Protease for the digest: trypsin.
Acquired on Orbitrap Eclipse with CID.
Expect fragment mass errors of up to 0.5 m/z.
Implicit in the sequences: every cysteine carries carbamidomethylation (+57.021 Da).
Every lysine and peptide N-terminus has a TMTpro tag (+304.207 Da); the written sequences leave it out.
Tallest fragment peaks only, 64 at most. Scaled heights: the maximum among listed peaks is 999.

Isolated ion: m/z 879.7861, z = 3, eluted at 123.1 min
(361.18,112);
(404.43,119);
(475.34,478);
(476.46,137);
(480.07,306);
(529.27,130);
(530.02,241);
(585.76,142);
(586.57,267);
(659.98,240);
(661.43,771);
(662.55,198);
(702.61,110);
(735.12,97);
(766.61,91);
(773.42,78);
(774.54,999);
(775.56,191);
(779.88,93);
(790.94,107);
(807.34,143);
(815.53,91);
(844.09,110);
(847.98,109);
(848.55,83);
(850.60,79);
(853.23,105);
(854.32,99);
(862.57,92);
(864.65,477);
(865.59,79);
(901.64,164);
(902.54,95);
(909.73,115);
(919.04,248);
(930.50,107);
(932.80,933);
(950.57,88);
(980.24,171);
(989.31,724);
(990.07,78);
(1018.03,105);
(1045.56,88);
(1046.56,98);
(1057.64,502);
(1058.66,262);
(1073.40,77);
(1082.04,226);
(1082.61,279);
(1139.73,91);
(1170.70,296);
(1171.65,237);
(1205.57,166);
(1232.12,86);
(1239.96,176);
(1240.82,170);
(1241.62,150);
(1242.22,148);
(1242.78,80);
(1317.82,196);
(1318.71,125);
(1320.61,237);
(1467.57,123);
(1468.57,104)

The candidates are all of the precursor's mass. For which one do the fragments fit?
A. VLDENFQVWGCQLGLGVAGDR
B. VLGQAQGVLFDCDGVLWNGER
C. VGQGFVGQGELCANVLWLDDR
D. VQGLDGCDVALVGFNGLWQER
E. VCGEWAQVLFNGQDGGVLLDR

The answer is B. b and y ions matched: 1 for A, 18 for B, 1 for C, 6 for D and 4 for E.

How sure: 99%
Fragment ions: 361.18 y3 | 404.43 b1 | 475.34 y4 | 476.46 y4 iso1 | 480.07 b7++ | 661.43 y5 | 662.55 y5 iso1 | 702.61 b4 | 773.42 b5 | 774.54 y6 | 775.56 y6 iso1 | 790.94 y13++ | 901.64 b6 | 902.54 b6 iso1 | 930.50 y8 | 932.80 b15++ or y16++ | 980.24 b16-H2O++ | 989.31 b16++ | 1045.56 y9 | 1057.64 b8 | 1058.66 b8 iso1 | 1082.04 b17++ | 1170.70 b9 | 1171.65 b9 iso1 | 1205.57 y10 | 1232.12 b20++ | 1317.82 b10 | 1318.71 b10 iso1 | 1320.61 y11 | 1467.57 y12 | 1468.57 y12 iso1